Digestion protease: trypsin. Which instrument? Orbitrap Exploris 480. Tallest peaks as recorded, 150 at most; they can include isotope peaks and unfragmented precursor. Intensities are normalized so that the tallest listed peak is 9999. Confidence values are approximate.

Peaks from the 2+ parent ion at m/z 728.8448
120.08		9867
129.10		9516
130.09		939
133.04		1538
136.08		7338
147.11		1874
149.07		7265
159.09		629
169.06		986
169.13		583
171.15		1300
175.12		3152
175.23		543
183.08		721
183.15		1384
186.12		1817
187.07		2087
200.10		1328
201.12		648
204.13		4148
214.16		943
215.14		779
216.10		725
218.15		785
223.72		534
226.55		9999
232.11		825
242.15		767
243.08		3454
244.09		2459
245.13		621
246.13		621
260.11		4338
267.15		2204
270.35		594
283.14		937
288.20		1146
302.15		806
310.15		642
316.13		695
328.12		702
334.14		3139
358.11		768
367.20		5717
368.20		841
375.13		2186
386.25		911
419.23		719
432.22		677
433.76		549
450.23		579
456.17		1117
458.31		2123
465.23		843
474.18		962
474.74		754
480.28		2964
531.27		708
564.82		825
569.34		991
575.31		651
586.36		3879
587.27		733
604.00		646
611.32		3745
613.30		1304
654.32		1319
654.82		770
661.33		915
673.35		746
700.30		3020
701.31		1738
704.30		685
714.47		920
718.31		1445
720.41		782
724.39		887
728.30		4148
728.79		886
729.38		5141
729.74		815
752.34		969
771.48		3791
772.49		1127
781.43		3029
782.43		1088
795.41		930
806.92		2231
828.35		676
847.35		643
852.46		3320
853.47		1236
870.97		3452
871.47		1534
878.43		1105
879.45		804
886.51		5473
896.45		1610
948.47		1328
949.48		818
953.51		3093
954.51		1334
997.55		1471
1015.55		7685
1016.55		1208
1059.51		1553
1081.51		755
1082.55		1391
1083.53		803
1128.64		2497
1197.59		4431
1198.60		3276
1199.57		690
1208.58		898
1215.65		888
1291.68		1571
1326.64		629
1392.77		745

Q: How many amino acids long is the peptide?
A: A total of 13 residues.

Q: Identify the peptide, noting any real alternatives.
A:
* MQDETAGIMLYGK	99%

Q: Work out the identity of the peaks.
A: 129.10 y1-H2O, 136.08 immonium Y, 367.20 y3, 1197.59 y11, 260.11 b2, 204.13 y2, 611.32 y5, 243.08 b2-NH3, 852.46 y8, 1198.60 y11 13C, 953.51 y9, 781.43 y7, 480.28 y4, 375.13 b3, 147.11 y1, 186.12 y2-H2O, 1082.55 y10, 954.51 y9 13C, 654.32 y12-H2O++, 853.47 y8 13C, 782.43 y7 13C, 130.09 y1-NH3, 724.39 y6, 368.20 y3 13C, 232.11 a2, 302.15 int(GIM), 654.82 y12-H2O++ 13C, 358.11 b3-NH3, 242.15 int(AGI), 828.35 b8-H2O

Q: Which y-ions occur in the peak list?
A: y1, y2, y3, y4, y5, y6, y7, y8, y9, y10 and y11.

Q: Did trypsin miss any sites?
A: Missed sites: 0.

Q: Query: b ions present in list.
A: b2 and b3.

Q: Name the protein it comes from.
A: Nucleotide-binding protein (Ferpe_2002, H9UEV7), residues 56 to 68.